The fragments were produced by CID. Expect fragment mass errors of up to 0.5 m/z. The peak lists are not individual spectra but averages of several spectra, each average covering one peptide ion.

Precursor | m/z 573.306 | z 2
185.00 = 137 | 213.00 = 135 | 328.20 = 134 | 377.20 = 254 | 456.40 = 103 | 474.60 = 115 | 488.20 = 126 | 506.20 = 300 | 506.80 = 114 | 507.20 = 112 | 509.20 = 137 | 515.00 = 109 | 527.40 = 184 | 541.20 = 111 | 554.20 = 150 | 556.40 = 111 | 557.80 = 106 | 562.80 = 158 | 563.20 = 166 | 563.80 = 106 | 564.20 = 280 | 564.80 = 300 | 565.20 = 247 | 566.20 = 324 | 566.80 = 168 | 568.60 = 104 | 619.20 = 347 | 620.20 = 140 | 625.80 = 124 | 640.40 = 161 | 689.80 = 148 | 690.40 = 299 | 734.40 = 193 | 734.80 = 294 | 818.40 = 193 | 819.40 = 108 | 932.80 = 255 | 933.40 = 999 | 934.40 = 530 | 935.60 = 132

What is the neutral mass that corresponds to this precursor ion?
Taking the proton mass 1.00728 off the m/z and then multiplying by 2 gives 1144.597 Da.

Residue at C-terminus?
It is lysine (K).

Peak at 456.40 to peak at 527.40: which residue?
The distance between the peaks is 71.00, which fits the residue mass of alanine (A), 71.04.

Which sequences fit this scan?
VLDQAIETEK (0.99)

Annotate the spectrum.
185.00: a2
213.00: b2
328.20: b3
377.20: y3
456.40: b4
488.20: y4-H2O
506.20: y4
509.20: b5-H2O
527.40: b5
564.20: parent-H2O 2+
619.20: y5
620.20: y5 M+1
640.40: b6
690.40: y6
818.40: y7
819.40: y7 M+1
933.40: y8
934.40: y8 M+1

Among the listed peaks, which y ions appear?
y3, y4, y5, y6, y7 and y8.

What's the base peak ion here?
That peak, m/z 933.40, is y8: the last 8 residues (DQAIETEK), charge 1+.

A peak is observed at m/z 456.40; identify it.
The ion b4 accounts for m/z 456.40: the first 4 residues (VLDQ), charge 1+.

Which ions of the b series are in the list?
b2, b3, b4, b5 and b6.